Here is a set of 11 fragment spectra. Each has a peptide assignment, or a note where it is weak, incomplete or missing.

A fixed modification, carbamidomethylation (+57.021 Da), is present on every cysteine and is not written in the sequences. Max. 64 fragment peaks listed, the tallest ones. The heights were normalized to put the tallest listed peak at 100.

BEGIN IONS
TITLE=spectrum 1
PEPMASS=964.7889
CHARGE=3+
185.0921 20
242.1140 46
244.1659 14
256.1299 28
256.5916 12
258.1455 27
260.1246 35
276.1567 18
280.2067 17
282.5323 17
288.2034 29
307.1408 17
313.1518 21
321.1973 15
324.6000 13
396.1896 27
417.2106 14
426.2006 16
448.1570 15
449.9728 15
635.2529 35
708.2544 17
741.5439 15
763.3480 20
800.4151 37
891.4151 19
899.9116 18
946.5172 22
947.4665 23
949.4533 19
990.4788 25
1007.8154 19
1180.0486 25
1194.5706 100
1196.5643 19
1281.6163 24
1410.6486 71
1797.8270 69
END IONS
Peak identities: 276.1567: y2 +EK; 635.2529: y5 +DED; 763.3480: y6 +K; 891.4151: y7 +Q; 990.4788: y8 +V; 1194.5706: y10 +GF; 1410.6486: y12 +TD; 1797.8270: y16; 260.1246: b3 +TAS; 258.1455: y2-H2O; 242.1140: b3-H2O; 313.1518: b4-H2O
Matches:
1. TASATTTSSVSVNSSVTDGFVQKDEDEK with an M+2 precursor - 85%
2. other - 15%
Bond coverage: 9 of 27
Precursor neutral mass: 2891.345 Da (M+2 peak)
Residues the ladder does not order: T1-S3, A4-V12, N13-V16, T17-D18, G19-F20, D24-D26, E27-K28

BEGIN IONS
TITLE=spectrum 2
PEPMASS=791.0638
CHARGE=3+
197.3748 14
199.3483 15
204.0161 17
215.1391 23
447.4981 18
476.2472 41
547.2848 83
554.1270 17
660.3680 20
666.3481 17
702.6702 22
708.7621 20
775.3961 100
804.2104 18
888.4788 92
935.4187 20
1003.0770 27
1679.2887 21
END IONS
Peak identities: 476.2472: y4; 547.2848: y5 +A; 660.3680: y6 +I; 775.3961: y7 +D; 888.4788: y8 +L; 215.1391: b2 +LT; 935.4187: b8-H2O
Matches:
1. LTLEM[Oxidation]FDSISSEILDIANQSK with an M+1 precursor - 90%
Bond coverage: 6 of 20
Precursor neutral mass: 2370.170 Da (M+1 peak)
Residues the ladder does not order: L1-T2, L3-I13, N18-K21

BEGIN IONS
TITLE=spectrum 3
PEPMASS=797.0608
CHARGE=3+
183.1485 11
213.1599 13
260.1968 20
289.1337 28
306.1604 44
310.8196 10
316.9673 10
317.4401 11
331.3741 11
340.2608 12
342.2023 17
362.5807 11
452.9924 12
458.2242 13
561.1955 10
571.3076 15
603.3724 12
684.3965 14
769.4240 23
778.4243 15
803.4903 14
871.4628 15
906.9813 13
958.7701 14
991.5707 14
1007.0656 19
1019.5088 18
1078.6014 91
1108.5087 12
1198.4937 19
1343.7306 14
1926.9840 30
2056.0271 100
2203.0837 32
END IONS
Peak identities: 260.1968: y2 +IK; 603.3724: y5 +ITE; 803.4903: y7 +TV; 991.5707: y9 +ST; 1078.6014: y10 +S; 1926.9840: y17; 2056.0271: y18 +E; 2203.0837: y19 +F; 1198.4937: b9; 1019.5088: y18-H2O^2+; 306.1604: a2; 213.1599: internal VI
Matches:
1. WFEDAWNNLISSTTVITEIK with a sodium ion in place of a proton (+21.982 Da); the site is not settled - 40%
2. other - 60%
Precursor neutral mass: 2388.161 Da

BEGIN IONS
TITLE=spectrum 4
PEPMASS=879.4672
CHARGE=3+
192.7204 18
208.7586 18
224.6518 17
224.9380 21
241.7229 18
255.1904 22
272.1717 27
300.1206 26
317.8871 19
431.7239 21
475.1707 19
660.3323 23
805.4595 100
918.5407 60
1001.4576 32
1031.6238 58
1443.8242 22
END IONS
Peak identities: 272.1717: y2 +PR; 805.4595: y7; 918.5407: y8 +I; 1031.6238: y9 +L
Matches:
1. SSDSESVDKELISNLLISFVSIPR with an M+1 precursor - 60%
2. other - 40%
Precursor neutral mass: 2635.380 Da (M+1 peak)

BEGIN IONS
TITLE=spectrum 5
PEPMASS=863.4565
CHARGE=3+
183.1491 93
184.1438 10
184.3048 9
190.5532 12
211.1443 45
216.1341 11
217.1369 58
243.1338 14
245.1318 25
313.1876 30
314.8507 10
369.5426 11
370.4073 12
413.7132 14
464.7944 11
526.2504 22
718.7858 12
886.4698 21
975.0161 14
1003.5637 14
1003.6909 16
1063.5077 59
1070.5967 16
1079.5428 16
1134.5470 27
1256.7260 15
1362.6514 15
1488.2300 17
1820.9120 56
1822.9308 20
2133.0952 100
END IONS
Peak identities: 526.2504: y4; 1063.5077: y8; 1134.5470: y9 +A; 1362.6514: y11 +DL; 1820.9120: y15; 2133.0952: y18 +PSK; 245.1318: b2 +ML; 975.0161: b17^2+; 217.1369: a2; 183.1491: internal LP-CO; 211.1443: internal LP; 216.1341: internal SK; 313.1876: internal PSK
Matches:
1. MLPIPSKPTLFDLAFNYITYDK with an M+1 precursor - 90%
Bond coverage: 8 of 21
Precursor neutral mass: 2587.348 Da (M+1 peak)
Residues the ladder does not order: M1-L2, P3-I4, P5-K7, P8-F11, D12-L13, F15-Y17, T19-K22

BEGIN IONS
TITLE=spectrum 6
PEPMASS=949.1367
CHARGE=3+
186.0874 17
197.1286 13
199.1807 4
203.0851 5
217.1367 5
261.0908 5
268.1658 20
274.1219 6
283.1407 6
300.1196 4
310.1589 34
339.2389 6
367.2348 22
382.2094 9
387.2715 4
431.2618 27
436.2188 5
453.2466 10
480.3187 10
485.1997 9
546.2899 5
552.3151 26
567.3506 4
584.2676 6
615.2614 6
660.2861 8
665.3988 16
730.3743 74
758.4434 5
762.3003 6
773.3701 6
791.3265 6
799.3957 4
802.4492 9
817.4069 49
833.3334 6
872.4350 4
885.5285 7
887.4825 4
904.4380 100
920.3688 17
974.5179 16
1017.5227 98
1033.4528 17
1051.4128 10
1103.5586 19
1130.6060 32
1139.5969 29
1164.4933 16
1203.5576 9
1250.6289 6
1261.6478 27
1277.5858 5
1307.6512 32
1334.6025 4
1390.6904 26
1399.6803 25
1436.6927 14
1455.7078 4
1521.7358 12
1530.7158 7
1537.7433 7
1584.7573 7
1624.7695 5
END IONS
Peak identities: 431.2618: y4; 546.2899: y5 +D; 730.3743: y7 +PS; 817.4069: y8 +S; 904.4380: y9 +S; 1017.5227: y10 +I; 1130.6060: y11 +I; 1261.6478: y12 +M; 1390.6904: y13 +E; 1521.7358: y14 +M; 186.0874: b2 +GQ; 283.1407: b3 +P; 382.2094: b4 +V; 453.2466: b5 +A; 552.3151: b6 +V; 665.3988: b7 +L; 1455.7078: b12; 1584.7573: b13 +E; 799.3957: y8-H2O; 436.2188: b5-NH3; 1307.6512: b11-NH3; 197.1286: internal PV; 261.0908: internal ME; 268.1658: internal PVA; 300.1196: internal PSD; 367.2348: internal PVAV; 480.3187: internal PVAVL; 485.1997: internal PSDGQ; 567.3506: internal PVAVLS; 584.2676: internal PSDGQV; 615.2614: internal K[Biotin]ME; 660.2861: internal SAM[Oxidation]K[Biotin]; 762.3003: internal M[Oxidation]K[Biotin]ME
Matches:
1. GQPVAVLSAM[Oxidation]K[Biotin]MEMIISSPSDGQVK - 85%
2. other - 15%
Bond coverage: 16 of 24
Precursor neutral mass: 2844.388 Da
Residues the ladder does not order: G1-Q2, S8-K11, P19-S20, G22-K25

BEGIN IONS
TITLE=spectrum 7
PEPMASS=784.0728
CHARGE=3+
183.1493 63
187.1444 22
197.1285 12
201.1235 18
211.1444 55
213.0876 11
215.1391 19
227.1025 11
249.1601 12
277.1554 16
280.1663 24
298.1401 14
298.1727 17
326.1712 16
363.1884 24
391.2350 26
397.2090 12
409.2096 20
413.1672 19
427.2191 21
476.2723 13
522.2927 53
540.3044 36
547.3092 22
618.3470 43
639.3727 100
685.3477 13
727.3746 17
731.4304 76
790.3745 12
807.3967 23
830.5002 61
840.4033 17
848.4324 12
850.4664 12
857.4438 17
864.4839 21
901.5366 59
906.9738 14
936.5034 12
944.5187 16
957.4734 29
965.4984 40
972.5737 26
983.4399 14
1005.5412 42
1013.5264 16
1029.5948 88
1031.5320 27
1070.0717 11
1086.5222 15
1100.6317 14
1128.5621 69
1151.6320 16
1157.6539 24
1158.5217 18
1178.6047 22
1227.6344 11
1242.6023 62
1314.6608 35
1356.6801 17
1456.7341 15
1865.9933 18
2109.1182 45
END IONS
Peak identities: 850.4664: y7; 965.4984: y8 +D; 1128.5621: y9 +Y; 1227.6344: y10 +V; 1314.6608: y11 +S; 807.3967: b8-H2O
Matches:
1. NNPAVETVPISVYDSLNFELK with an M+1 precursor - 90%
Bond coverage: 5 of 20
Precursor neutral mass: 2349.197 Da (M+1 peak)
Residues the ladder does not order: N1-I10, S15-K21

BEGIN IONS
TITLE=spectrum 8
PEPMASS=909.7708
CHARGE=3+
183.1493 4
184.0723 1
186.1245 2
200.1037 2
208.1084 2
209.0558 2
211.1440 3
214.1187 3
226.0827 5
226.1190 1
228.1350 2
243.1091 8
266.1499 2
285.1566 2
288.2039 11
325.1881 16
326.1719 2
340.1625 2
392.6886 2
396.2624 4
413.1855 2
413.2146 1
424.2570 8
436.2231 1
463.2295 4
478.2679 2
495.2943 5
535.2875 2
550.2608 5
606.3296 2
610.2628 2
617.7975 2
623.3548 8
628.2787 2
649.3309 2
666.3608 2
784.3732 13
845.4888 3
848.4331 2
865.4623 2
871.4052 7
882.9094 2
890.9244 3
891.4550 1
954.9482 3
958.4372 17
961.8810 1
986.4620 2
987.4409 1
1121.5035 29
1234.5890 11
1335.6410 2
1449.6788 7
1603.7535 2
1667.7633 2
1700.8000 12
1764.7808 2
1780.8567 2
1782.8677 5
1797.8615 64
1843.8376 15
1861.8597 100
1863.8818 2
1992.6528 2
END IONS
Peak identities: 463.2295: y4; 550.2608: y5 +S; 784.3732: y7 +PH; 392.6886: y7^2+; 871.4052: y8 +S; 958.4372: y9 +S; 1121.5035: y10 +Y; 1234.5890: y11 +I; 617.7975: y11^2+; 1335.6410: y12 +T; 1449.6788: y13 +N; 1667.7633: y15 +AM[Oxidation]; 882.9094: y16^2+ +P; 1861.8597: y17 +P; 243.1091: b2 +NQ; 340.1625: b3 +P; 666.3608: b6 +LNV; 865.4623: b8 +AQ; 1603.7535: y15-CH4SO; 1700.8000: y16-CH4SO; 1797.8615: y17-CH4SO; 1843.8376: y17-H2O; 986.4620: y18-H2O^2+; 226.0827: b2-NH3; 436.2231: b4-NH3; 649.3309: b6-NH3; 848.4331: b8-NH3; 183.1493: internal PL-CO; 186.1245: internal NV-CO; 200.1037: internal AQ; 211.1440: internal PL; 214.1187: internal NV; 226.1190: internal QP; 228.1350: internal LN; 266.1499: internal PPA; 285.1566: internal NVA; 325.1881: internal PLN; 413.1855: internal PPAM[Oxidation]; 413.2146: internal NVAQ; 424.2570: internal PLNV; 495.2943: internal PLNVA; 610.2628: internal PHSSNS; 623.3548: internal PLNVAQ; 628.2787: internal PPAM[Oxidation]NT
Matches:
1. NQPLNVAQPPAM[Oxidation]NTIYSSPHSSNSR with an M+1 precursor - 99%
Bond coverage: 15 of 24
Precursor neutral mass: 2726.291 Da (M+1 peak)
Residues the ladder does not order: N1-Q2, L4-V6, A7-Q8, A11-M12, P19-H20, S22-R25

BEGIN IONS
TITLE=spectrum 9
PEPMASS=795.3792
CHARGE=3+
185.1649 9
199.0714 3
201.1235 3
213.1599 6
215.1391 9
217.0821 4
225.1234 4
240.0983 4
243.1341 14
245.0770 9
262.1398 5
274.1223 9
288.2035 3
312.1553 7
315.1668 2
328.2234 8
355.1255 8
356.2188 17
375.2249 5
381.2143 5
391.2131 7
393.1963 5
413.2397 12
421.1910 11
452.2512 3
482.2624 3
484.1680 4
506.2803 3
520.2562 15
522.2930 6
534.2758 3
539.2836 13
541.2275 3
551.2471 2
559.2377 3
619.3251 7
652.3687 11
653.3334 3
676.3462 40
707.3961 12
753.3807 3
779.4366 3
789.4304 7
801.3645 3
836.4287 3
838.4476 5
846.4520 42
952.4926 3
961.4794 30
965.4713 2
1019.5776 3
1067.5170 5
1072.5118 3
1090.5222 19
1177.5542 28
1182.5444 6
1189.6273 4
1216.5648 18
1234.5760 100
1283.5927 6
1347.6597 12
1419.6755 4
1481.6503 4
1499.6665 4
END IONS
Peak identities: 381.2143: y3 +SFK; 452.2512: y4 +A; 539.2836: y5 +S; 652.3687: y6 +L; 838.4476: y7 +W; 952.4926: y8 +N; 1067.5170: y9 +D; 1182.5444: y10 +D; 1283.5927: y11 +T; 1499.6665: y13 +SE; 213.1599: b2 +VI; 1481.6503: y13-H2O; 753.3807: b8-H2O; 185.1649: a2
Matches:
1. VIGDGIESISETDDNWLSASFK with an M+1 precursor - 90%
Bond coverage: 11 of 21
Precursor neutral mass: 2383.116 Da (M+1 peak)
Residues the ladder does not order: V1-I2, G3-I9, S10-E11, S20-K22

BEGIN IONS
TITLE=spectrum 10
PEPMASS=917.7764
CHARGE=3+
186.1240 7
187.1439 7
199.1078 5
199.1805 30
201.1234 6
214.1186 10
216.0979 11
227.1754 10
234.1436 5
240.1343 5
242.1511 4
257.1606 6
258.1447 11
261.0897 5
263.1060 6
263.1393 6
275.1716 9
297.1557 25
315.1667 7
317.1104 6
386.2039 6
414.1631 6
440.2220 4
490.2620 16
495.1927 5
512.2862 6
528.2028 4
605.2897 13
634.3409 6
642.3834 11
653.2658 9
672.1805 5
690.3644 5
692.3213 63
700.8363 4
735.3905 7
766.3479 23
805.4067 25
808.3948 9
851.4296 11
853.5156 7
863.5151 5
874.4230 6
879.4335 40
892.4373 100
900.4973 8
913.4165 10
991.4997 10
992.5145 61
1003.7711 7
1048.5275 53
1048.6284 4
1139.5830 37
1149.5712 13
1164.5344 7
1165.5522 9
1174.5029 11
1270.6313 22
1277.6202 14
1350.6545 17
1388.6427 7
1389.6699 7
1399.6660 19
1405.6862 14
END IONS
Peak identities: 275.1716: y2 +QK; 490.2620: y4 +SQ; 605.2897: y5 +D; 692.3213: y6 +S; 805.4067: y7 +I; 892.4373: y8 +S; 991.4997: y9 +V; 1048.5275: y10 +G; 1149.5712: y11 +T; 1350.6545: y13 +SN; 227.1754: b2 +II; 808.3948: b7; 879.4335: b8 +A; 440.2220: b8^2+; 992.5145: b9 +I; 1139.5830: b10 +F; 1270.6313: b11 +M; 1399.6660: b12 +E; 257.1606: y2-H2O; 258.1447: y2-NH3; 386.2039: y3-NH3; 874.4230: y8-H2O; 199.1805: a2; 201.1234: internal SI; 216.0979: internal TN; 261.0897: internal ME; 495.1927: internal FMES
Matches:
1. IITNDNHAIFMESNTGVSISDSQQK with an M+2 precursor - 99%
Bond coverage: 16 of 24
Precursor neutral mass: 2750.307 Da (M+2 peak)
Residues the ladder does not order: T3-H7, S13-N14, S22-Q23, Q24-K25

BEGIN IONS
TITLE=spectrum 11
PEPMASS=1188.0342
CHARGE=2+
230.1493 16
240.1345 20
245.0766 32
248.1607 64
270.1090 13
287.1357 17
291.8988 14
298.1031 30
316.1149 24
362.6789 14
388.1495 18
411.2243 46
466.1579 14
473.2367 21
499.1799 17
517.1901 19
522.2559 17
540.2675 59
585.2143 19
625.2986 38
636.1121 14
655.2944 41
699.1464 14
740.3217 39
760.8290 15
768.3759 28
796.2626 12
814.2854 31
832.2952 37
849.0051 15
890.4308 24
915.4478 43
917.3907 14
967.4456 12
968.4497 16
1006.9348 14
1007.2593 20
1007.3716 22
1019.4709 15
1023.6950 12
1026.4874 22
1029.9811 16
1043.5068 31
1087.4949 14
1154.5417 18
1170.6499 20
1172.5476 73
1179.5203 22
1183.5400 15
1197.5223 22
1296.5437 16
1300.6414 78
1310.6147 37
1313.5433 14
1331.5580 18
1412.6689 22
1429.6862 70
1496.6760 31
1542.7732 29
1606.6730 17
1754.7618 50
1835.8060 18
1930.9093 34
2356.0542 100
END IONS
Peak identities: 248.1607: y2 +TK; 411.2243: y3 +Y; 540.2675: y4 +E; 655.2944: y5 +D; 768.3759: y6 +L; 915.4478: y7 +F; 1043.5068: y8 +Q; 1172.5476: y9 +E; 1300.6414: y10 +K; 1429.6862: y11 +E; 1542.7732: y12 +I; 1029.9811: y17^2+; 1087.4949: y18^2+ +D; 316.1149: b3 +EAD; 832.2952: b8; 1331.5580: b12; 230.1493: y2-H2O; 522.2559: y4-H2O; 1026.4874: y8-NH3; 1154.5417: y9-H2O; 1412.6689: y11-NH3; 298.1031: b3-H2O; 585.2143: b6-H2O; 814.2854: b8-H2O; 1313.5433: b12-H2O; 245.0766: internal DE; 388.1495: internal GTND
Matches:
1. EADEGTNDIEKEQFLDEYTK with an M+1 precursor - 99%
Bond coverage: 13 of 19
Precursor neutral mass: 2374.054 Da (M+1 peak)
Residues the ladder does not order: E1-A2, E4-D8, T19-K20

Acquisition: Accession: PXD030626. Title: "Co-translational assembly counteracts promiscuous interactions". Sample: Saccharomyces cerevisiae. Digestion: trypsin. The mass spectrometer used for acquisition was Orbitrap Fusion Lumos. Charge deconvolution was applied to those fragments whose charge was readable.